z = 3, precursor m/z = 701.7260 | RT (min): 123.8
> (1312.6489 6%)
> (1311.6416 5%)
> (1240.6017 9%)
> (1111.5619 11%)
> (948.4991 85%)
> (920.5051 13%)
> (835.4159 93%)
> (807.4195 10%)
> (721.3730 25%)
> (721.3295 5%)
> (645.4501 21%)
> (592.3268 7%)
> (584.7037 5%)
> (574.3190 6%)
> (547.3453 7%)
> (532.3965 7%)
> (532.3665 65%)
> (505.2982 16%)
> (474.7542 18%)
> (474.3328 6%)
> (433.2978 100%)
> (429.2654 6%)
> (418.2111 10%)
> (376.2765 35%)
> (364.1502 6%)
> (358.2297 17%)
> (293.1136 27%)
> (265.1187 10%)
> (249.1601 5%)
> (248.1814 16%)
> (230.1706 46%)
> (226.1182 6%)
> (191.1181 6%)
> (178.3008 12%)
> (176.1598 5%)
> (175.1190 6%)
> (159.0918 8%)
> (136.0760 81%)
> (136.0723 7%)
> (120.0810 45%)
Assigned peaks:
y1	376.2765
y2	433.2978
y3	532.3665
y4	645.4501
b1	358.2297
b2	505.2982
b3	592.3268
b4	721.3730
b5	835.4159
b6	948.4991
b7	1111.5619
b8	1240.6017
b9	1311.6416
b3-H2O	574.3190
a5	807.4195
a6	920.5051
YE-CO internal	265.1187
YE internal	293.1136
FSE internal	364.1502
Imm-F	120.0810
Imm-Y	136.0760
whole tag	230.1706
b9 M+1	1312.6489
Peptide call: [TMT6plex]-QFSENIYEAFLVGK[TMT6plex] (confident)
Elemental formula: C93[13C]8H153N19[15N]2O27
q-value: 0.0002
Order not fixed by the main ion series: none

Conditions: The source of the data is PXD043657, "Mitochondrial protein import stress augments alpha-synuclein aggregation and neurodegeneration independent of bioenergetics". The sample derives from Mus musculus. Digestion of the proteins employed trypsin. The instrument in this experiment was Orbitrap Fusion Lumos.